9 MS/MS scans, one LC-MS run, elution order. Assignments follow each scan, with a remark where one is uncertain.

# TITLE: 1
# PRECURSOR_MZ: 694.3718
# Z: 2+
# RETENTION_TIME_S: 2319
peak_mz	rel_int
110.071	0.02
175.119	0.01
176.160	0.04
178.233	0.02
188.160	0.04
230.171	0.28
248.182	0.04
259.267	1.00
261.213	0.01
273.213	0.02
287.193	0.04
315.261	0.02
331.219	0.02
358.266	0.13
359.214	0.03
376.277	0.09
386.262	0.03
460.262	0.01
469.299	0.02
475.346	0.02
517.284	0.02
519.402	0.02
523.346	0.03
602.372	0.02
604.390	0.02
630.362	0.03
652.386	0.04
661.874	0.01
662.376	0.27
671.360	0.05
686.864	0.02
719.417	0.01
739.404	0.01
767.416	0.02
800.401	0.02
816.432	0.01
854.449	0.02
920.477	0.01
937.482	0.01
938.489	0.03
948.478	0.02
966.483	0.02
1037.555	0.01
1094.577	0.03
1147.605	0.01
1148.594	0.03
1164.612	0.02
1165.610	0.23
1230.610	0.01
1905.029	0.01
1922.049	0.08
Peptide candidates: {"[+229.1629]-GVM[+15.9949]SDEFK[+229.1629] selected as M+1": "strong"}
Modifications: a TMT 6/10/11-plex tag on the N-terminus, oxidation on M3 and a TMT 6/10/11-plex tag on K8
Bonds covered: 7 of 7
Protein's organism: Bacillus subtilis
Precursor neutral mass: 1386.729 Da (M+1 peak)
Assignments: y1 376.28, y2 523.35, y3 652.39, y4 767.42, y5 854.45, b1 287.19, b2 386.26, y6-CH4SO 937.48, b3-CH4SO 469.30, b5-CH4SO 671.36, b6-CH4SO 800.40, a2 358.27, precursor-CH4SO^2+ 661.87, whole tag 230.17, precursor-CH4SO^2+ M+1 662.38, y6-CH4SO M+1 938.49

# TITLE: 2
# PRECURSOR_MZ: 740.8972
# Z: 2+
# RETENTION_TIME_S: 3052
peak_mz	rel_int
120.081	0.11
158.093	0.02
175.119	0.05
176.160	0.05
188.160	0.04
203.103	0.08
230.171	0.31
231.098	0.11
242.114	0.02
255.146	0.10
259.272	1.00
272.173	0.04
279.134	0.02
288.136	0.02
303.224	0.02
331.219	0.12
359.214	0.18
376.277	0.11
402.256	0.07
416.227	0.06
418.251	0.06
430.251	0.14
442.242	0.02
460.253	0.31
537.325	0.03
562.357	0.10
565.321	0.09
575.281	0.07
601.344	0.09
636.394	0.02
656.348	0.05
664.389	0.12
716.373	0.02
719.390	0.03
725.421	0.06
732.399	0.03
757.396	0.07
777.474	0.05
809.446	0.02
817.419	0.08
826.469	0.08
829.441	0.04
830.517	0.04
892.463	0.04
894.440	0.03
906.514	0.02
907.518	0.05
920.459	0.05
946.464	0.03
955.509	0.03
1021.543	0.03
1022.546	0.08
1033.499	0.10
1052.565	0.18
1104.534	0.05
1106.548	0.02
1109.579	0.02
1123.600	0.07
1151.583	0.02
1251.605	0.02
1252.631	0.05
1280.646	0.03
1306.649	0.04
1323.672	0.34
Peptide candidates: {"[+229.1629]-TSFVLEN[+0.9840]STPR": "very strong"}
Modifications: a TMT 6/10/11-plex tag on the N-terminus and deamidation on N7
Bonds covered: 9 of 10
Protein's organism: Bacillus subtilis
Precursor neutral mass: 1479.780 Da
Assignments: y1 175.12, y2 272.17, y4 460.25, y5 575.28, b1 331.22, b2 418.25, b3 565.32, b4 664.39, b5 777.47, b6 906.51, b7 1021.54, y1-NH3 158.09, y2-NH3 255.15, y4-H2O 442.24, a1 303.22, a3 537.33, a4 636.39, Imm-F 120.08, whole tag 230.17

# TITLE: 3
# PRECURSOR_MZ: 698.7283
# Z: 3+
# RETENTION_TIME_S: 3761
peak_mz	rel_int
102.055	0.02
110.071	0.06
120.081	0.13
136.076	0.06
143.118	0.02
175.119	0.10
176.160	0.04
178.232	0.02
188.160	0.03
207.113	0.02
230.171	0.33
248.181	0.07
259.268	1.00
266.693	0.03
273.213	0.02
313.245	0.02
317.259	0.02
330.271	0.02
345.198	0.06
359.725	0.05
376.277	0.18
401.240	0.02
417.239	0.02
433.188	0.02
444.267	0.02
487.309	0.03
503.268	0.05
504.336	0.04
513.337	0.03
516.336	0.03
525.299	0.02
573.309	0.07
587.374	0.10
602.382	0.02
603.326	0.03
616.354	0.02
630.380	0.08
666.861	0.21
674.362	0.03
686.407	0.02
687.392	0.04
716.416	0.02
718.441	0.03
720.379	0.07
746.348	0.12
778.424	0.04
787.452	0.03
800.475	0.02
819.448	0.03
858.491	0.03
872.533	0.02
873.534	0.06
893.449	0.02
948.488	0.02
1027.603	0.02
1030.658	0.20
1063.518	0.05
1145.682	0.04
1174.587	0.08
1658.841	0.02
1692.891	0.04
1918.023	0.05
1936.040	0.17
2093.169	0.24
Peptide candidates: {"[+229.1629]-DVEFVEDSK[+229.1629]QGIIR selected as M+1": "strong"}
Modifications: a TMT 6/10/11-plex tag on the N-terminus and a TMT 6/10/11-plex tag on K9
Bonds covered: 9 of 13
Precursor neutral mass: 2093.163 Da (M+1 peak)
Assignments: y1 175.12, y7 1030.66, y8 1145.68, b1 345.20, b2 444.27, b3 573.31, b4 720.38, b5 819.45, b6 948.49, b7 1063.52, b11 1692.89, precursor 2093.17, Imm-E 102.06, Imm-F 120.08, whole tag 230.17

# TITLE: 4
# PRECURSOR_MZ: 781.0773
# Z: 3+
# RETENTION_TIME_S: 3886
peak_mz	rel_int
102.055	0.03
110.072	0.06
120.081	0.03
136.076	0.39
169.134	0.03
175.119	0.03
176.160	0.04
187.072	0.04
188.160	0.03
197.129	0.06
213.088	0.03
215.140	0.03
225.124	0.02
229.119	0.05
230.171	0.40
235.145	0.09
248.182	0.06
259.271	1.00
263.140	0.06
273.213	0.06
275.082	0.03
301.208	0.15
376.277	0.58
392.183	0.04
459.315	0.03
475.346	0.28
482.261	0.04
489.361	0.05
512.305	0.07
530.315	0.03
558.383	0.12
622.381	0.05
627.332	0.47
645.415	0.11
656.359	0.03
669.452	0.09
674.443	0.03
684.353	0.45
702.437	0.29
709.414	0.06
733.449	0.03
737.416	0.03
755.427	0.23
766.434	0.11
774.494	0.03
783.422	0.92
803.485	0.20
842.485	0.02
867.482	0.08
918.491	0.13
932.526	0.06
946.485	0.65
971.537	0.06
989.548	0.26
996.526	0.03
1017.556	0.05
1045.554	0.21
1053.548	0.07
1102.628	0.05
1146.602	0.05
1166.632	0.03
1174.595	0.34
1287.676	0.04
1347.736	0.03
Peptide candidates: {"[+229.1629]-APNN[+0.9840]GVYVEIGETGSM[+15.9949]VK[+229.1629] selected as M+1": "strong"}
Modifications: a TMT 6/10/11-plex tag on the N-terminus, deamidation on N4, oxidation on M16 and a TMT 6/10/11-plex tag on K18
Bonds covered: 16 of 17
Protein's organism: Bacillus subtilis
Precursor neutral mass: 2340.210 Da (M+1 peak)
Assignments: y1 376.28, y2 475.35, y3 622.38, y4 709.41, y5 766.43, y6 867.48, y7 996.53, y8 1053.55, y9 1166.63, b1 301.21, b3 512.31, b4 627.33, b5 684.35, b6 783.42, b7 946.49, b8 1045.55, b9 1174.60, b10 1287.68, y3-CH4SO 558.38, y4-CH4SO 645.42, y5-CH4SO 702.44, y6-CH4SO 803.49, y7-CH4SO 932.53, y8-CH4SO 989.55, y9-CH4SO 1102.63, a1 273.21, a5 656.36, a6 755.43, a7 918.49, a8 1017.56, a9 1146.60, internal-GE 187.07, internal-VE 229.12, internal-VY-CO 235.15, internal-VY 263.14, internal-YVE 392.18, Imm-E 102.06, Imm-Y 136.08, whole tag 230.17

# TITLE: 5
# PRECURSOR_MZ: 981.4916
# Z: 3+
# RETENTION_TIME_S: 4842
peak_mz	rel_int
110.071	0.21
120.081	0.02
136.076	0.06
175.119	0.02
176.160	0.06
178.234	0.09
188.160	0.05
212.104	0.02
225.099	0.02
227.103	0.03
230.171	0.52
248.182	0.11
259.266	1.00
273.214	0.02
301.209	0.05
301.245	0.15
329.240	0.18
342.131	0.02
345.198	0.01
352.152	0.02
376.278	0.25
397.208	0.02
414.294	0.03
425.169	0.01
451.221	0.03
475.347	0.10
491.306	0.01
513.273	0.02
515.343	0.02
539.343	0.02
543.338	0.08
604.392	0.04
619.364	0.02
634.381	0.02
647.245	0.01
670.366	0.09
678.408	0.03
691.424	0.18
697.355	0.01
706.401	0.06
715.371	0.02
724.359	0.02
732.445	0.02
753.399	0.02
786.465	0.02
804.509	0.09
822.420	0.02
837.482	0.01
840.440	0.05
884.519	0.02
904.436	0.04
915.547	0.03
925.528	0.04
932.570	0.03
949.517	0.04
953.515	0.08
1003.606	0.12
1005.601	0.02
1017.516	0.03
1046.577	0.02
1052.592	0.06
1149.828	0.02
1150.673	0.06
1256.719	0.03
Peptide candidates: {"[+229.1629]-VPEDM[+15.9949]SIVGYDDSHFAQISEVK[+229.1629] selected as M+2": "very strong"}
Modifications: a TMT 6/10/11-plex tag on the N-terminus, oxidation on M5 and a TMT 6/10/11-plex tag on K22
Bonds covered: 12 of 21
Protein's organism: Bacillus subtilis
Precursor neutral mass: 2941.453 Da (M+2 peak)
Assignments: y1 376.28, y2 475.35, y3 604.39, y4 691.42, y5 804.51, y6 932.57, y7 1003.61, y8 1150.67, b1 329.24, b4 670.37, b6 904.44, b7 1017.52, y6-NH3 915.55, b5-CH4SO 753.40, b6-CH4SO 840.44, b7-CH4SO 953.52, b8-CH4SO 1052.59, a1 301.25, internal-PED 342.13, Imm-H 110.07, Imm-F 120.08, Imm-Y 136.08, whole tag 230.17

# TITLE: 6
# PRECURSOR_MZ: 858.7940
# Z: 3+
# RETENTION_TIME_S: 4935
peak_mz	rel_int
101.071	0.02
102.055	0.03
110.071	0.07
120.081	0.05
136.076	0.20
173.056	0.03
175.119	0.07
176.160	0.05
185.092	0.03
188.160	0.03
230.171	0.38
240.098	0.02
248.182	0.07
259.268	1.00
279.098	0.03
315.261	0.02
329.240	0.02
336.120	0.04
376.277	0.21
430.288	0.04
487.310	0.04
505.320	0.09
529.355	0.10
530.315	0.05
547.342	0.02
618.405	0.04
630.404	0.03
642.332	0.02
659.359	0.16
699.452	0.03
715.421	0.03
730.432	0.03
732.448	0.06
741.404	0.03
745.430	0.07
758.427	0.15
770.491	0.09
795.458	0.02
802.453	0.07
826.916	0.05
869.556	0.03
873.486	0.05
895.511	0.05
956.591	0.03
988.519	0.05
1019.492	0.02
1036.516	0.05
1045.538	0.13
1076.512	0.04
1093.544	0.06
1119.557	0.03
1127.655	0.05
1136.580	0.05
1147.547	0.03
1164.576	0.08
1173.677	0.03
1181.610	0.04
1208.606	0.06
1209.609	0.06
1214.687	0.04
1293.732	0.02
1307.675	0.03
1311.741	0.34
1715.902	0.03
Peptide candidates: {"[+229.1629]-SLVTDGAN[+0.9840]GYVIEQYNIEK[+229.1629] selected as M+2": "strong"}
Modifications: a TMT 6/10/11-plex tag on the N-terminus, deamidation on N8 and a TMT 6/10/11-plex tag on K19
Bonds covered: 15 of 18
Protein's organism: Bacillus subtilis
Precursor neutral mass: 2573.360 Da (M+2 peak)
Assignments: y1 376.28, y2 505.32, y3 618.41, y4 732.45, y5 895.51, b2 430.29, b3 529.36, b4 630.40, b5 745.43, b6 802.45, b7 873.49, b8 988.52, b9 1045.54, b10 1208.61, b11 1307.68, y2-H2O 487.31, y4-NH3 715.42, internal-N[+0.9840]GY 336.12, Imm-Q 101.07, Imm-E 102.06, Imm-Y 136.08, whole tag 230.17, b10 M+1 1209.61

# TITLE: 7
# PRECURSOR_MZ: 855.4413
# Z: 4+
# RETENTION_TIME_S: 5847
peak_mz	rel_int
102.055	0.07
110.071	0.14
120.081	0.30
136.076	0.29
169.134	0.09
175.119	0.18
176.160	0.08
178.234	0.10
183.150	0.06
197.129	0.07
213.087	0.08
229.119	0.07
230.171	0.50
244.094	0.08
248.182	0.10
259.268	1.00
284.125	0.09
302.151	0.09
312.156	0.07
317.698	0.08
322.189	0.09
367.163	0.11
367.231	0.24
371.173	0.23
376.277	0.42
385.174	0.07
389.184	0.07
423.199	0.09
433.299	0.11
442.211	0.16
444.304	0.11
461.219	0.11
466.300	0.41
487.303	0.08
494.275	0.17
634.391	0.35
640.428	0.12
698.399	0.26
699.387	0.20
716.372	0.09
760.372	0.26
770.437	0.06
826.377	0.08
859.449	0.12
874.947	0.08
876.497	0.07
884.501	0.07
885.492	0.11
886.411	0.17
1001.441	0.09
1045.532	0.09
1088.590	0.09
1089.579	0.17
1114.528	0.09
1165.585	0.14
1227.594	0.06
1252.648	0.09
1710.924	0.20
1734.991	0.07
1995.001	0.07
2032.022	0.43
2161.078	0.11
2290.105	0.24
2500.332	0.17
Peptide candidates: {"[+229.1629]-EAQSDVEEGADFLIVK[+229.1629]PSLSYM[+15.9949]DIMR selected as M+1": "very weak", "[+229.1629]-EAQSDVEEGADFLIVK[+229.1629]PSLSYMDIM[+15.9949]R selected as M+1": "very weak"}
Precursor neutral mass: 3417.736 Da (M+1 peak)
Assignments (first sequence): y1 175.12, b5 760.37, b6 859.45, Imm-E 102.06, Imm-F 120.08, Imm-Y 136.08, whole tag 230.17

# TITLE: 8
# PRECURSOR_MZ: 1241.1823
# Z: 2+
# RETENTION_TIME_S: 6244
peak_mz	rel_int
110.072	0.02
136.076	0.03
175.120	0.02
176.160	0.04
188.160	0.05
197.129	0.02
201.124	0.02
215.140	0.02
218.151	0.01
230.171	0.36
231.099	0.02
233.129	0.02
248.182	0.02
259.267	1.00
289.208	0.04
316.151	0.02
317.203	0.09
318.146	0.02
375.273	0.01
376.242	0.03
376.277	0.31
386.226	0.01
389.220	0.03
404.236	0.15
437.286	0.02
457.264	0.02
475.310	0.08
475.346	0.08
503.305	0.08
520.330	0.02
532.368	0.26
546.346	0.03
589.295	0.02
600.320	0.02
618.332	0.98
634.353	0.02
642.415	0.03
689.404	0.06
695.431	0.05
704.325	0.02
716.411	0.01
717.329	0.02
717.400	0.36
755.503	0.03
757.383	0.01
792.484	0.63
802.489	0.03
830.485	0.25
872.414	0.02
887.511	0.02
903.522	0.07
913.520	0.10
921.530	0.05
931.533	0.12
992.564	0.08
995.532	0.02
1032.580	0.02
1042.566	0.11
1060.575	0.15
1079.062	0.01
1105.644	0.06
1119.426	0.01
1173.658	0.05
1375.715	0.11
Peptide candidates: {"[+229.1629]-SSVDVLTELSDIAEPYGVK[+229.1629] selected as M+1": "very strong"}
Modifications: a TMT 6/10/11-plex tag on the N-terminus and a TMT 6/10/11-plex tag on K19
Bonds covered: 17 of 18
Protein's organism: Bacillus subtilis
Precursor neutral mass: 2480.350 Da (M+1 peak)
Assignments: y1 376.28, y2 475.35, y3 532.37, y4 695.43, y5 792.48, y6 921.53, y7 992.56, y8 1105.64, b1 317.20, b2 404.24, b3 503.31, b4 618.33, b5 717.40, b6 830.49, b7 931.53, b8 1060.58, b9 1173.66, b11 1375.72, y6-H2O 903.52, b2-H2O 386.23, b4-H2O 600.32, b7-H2O 913.52, b8-H2O 1042.57, a1 289.21, a2 376.24, a3 475.31, a5 689.40, a6 802.49, a8 1032.58, internal-LT-H2O 197.13, internal-LS 201.12, internal-LT 215.14, internal-TE 231.10, internal-LSD 316.15, internal-PYG 318.15, internal-LTEL 457.26, Imm-Y 136.08, whole tag 230.17

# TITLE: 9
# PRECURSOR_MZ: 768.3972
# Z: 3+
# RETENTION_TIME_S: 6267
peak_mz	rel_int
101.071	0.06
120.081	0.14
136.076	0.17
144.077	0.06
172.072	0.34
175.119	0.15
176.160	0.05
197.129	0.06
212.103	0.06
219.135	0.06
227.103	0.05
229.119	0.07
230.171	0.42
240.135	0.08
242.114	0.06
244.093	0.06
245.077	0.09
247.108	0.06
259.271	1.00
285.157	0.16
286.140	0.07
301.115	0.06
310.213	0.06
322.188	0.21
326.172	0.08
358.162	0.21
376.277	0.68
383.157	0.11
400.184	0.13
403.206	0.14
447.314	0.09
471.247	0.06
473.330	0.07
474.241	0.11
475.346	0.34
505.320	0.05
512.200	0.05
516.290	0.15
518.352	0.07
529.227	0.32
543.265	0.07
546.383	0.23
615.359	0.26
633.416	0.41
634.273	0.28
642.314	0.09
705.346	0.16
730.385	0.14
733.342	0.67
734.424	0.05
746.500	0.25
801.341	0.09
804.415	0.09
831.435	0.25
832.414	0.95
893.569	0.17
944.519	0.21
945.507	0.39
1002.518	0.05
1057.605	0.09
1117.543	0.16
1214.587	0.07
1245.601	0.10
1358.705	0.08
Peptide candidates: {"[+229.1629]-EDC[+57.0215]VVIGDQLLTDVLGGNR selected as M+1": "moderate", "[+229.1629]-EDC[+57.0215]VVIGDQ[+0.9840]LLTDVLGGNR": "very weak"}
Protein's organism: Bacillus subtilis
Precursor neutral mass: 2302.170 Da (M+1 peak)
Assignments (first sequence): y1 175.12, y4 403.21, y5 516.29, y6 615.36, y7 730.39, y8 831.44, y9 944.52, y10 1057.61, b2 474.24, b3 634.27, b4 733.34, b5 832.41, b7 1002.52, b8 1117.54, b9 1245.60, a4 705.35, a5 804.42, internal-IGD 286.14, internal-GDQ 301.12, Imm-Q 101.07, whole tag 230.17

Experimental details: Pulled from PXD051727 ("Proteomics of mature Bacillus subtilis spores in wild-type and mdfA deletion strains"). Species of origin: Bacillus subtilis PY79. Recorded for this sample: strain: PY79; material: mature spores; extract: high pH reversed-phase peptide fraction; fraction: 3. Enzyme used for proteolysis: trypsin. Instrument for these spectra: Orbitrap Fusion.